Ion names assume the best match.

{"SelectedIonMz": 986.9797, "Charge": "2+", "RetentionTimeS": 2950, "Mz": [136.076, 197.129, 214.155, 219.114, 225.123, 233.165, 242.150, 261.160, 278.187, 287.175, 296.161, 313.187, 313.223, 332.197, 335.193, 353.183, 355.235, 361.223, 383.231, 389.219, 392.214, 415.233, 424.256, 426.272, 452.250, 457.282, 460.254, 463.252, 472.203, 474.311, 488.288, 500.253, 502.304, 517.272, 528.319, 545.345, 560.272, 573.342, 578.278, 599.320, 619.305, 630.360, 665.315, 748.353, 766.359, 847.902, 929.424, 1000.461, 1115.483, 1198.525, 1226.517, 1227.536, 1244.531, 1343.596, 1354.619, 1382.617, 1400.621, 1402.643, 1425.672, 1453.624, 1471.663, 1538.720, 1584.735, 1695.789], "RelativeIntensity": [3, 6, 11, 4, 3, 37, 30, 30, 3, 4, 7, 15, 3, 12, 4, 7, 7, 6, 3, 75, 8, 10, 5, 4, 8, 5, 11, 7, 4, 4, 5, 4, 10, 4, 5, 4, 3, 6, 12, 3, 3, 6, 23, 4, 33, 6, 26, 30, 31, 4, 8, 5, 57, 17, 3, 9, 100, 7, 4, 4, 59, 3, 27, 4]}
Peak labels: y3 +STK at 335.193; y4 +G at 392.214; y5 +A at 463.252; y6 +S(+27.99) at 578.278; y7 +S at 665.315; y8 +T at 766.359; y9 +Y at 929.424; y10 +A at 1000.461; y11 +D at 1115.483; y12 +E at 1244.531; y13 +V at 1343.596; y14 +G at 1400.621; y15 +A at 1471.663; y16 +L at 1584.735; b2 +FL at 261.160; b3 +Q at 389.219; b4 +L at 502.304; b5 +A at 573.342; b6 +G at 630.360; y6-H2O at 560.272; y8-H2O at 748.353; y12-H2O at 1226.517; y14-H2O at 1382.617; y17-NH3 at 1695.789; y17-H2O++ at 847.902; a2 at 233.165; a3 at 361.223; a4 at 474.311; a5 at 545.345; int. LQ-CO at 214.155; int. LQ at 242.150; int. QLA at 313.187; int. LQL at 355.235; int. LQLA at 426.272; imm. Y at 136.076
Peptide candidates:
* FLQLAGVEDAYTSS(+27.99)AGSTK, 0.90
PTMs: formylation on S14
Elemental formula: C86H133N21O32
Calculated mass: 1971.9426 Da
Precursor error: +1.2 ppm
Explained intensity: 83%
Taxon: Gibberella zeae

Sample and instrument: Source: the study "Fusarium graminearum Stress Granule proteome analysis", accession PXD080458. The sample derives from Fusarium graminearum. The sample: extract: stress granule-enriched fraction. Protease: trypsin. MS instrument: Q Exactive.